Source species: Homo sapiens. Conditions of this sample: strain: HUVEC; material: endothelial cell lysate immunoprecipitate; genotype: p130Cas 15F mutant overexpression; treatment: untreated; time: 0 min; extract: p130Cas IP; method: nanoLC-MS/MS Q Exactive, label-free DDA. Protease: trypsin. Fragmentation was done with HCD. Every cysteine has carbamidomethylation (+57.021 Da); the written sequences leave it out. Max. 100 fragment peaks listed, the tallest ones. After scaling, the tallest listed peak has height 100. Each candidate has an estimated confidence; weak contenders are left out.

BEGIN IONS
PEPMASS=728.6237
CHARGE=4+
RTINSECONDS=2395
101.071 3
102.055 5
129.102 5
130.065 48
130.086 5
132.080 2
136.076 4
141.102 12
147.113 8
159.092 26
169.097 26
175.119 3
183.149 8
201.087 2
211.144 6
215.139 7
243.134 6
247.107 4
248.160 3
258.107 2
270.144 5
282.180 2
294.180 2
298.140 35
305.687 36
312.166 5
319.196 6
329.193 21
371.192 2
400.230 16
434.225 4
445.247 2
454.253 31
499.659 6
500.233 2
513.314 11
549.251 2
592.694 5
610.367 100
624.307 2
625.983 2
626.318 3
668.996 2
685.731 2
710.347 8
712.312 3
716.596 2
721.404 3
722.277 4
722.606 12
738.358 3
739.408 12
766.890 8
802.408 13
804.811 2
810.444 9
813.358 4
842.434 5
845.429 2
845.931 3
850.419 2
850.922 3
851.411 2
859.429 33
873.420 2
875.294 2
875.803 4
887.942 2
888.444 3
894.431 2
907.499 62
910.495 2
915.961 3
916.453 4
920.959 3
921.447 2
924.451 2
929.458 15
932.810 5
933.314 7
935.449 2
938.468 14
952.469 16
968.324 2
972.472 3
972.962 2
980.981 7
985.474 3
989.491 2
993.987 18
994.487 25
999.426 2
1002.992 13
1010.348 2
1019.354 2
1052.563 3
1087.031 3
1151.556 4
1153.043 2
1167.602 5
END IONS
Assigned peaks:
175.119  y1
329.193  y3
400.230  y4
513.314  y5
610.367  y6
305.687  y6^2
739.408  y7
810.444  y8
907.499  y9
454.253  y9^2
243.134  b2
371.192  b3
500.233  b4
842.434  b7
1052.563  b9
1167.602  b10
710.347  b12^2
766.890  b13^2
802.408  b14^2
859.429  b15^2
952.469  b16^2
1002.992  b17^2
668.996  b17^3
1087.031  b19^2
1151.556  b20^2
312.166  y3-NH3
921.447  y17-H2O^2
850.419  b15-H2O^2
850.922  b15-NH3^2
993.987  b17-H2O^2
994.487  b17-NH3^2
215.139  a2
141.102  PA-CO internal
169.097  PA internal
183.149  PI-CO internal
201.087  AQ[+0.9840] internal
211.144  PI internal
258.107  EQ internal
270.144  TPA internal
282.180  PLA internal
298.140  PAQ[+0.9840] internal
101.071  Imm-Q
102.055  Imm-E
159.092  Imm-W
Candidate: LEQEVSRPIDHDLANWTPAQ[+0.9840]PLAPGR 99%
Modified residues: deamidation on Q20; Precursor error: +1.1 ppm; Intensity explained: 71%; Bonds covered: 19 of 25; Protein: Breast cancer anti-estrogen resistance protein 1 (BCAR1, P56945); Residues: 707-732; Protein's organism: Homo sapiens; Measured neutral mass: 2910.466 Da; Order taken from the database: L1-E2, V5-R7, P8-I9, H11-D12, P24-G25